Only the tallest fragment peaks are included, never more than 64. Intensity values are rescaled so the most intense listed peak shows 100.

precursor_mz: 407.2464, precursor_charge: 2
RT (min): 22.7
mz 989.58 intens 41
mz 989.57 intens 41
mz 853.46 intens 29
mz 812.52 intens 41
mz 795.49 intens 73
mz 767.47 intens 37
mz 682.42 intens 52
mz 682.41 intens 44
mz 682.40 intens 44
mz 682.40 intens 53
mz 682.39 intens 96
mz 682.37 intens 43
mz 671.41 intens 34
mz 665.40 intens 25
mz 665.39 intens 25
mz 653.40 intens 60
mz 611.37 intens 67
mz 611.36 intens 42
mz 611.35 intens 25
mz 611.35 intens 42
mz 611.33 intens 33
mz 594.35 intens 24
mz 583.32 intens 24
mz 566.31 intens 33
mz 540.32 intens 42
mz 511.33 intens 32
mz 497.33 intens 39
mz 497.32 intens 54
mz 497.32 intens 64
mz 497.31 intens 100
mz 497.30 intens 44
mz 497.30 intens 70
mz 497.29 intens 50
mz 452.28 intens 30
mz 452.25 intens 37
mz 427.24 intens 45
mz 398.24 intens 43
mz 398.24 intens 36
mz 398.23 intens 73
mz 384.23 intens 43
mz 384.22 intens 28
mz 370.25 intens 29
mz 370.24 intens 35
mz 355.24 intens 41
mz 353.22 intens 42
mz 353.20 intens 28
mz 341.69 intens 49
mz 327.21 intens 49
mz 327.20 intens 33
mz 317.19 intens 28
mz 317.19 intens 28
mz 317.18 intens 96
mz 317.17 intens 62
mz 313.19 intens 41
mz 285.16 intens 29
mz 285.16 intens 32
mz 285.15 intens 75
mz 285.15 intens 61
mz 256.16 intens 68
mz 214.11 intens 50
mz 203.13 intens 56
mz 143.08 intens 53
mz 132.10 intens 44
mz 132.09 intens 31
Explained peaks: y1 132.10 | b2 143.08 | y2 203.13 | b3 256.16 | internal AVN 285.15 | y3 317.18 | b4 327.21 | a5 370.24 | b5 398.24 | b6 497.31 | b7-NH3 594.35 | b7 611.35 | b8-NH3 665.39 | y7 671.41 | b8 682.39
Putative IDs: {"AAIAAVNAL": "favoured", "AAQLLNAL": "outside chance", "AALGAGVAAL": "outside chance"}
Different peptides fit this precursor.

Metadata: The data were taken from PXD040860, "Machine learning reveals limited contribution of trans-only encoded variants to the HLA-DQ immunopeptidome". Species sampled: Homo sapiens. Recorded for this sample: run type: fraction series; strain: IHW09075; material: HLA-homozygous B lymphoblastoid cells; medium: RPMI with 15% fetal bovine serum and sodium pyruvate; extract: HLA-DQ-bound peptides (SPVL3 antibody affinity eluate); fraction: RP-HPLC fraction 20. Protease: none. What were the spectra measured on? TripleTOF 5600.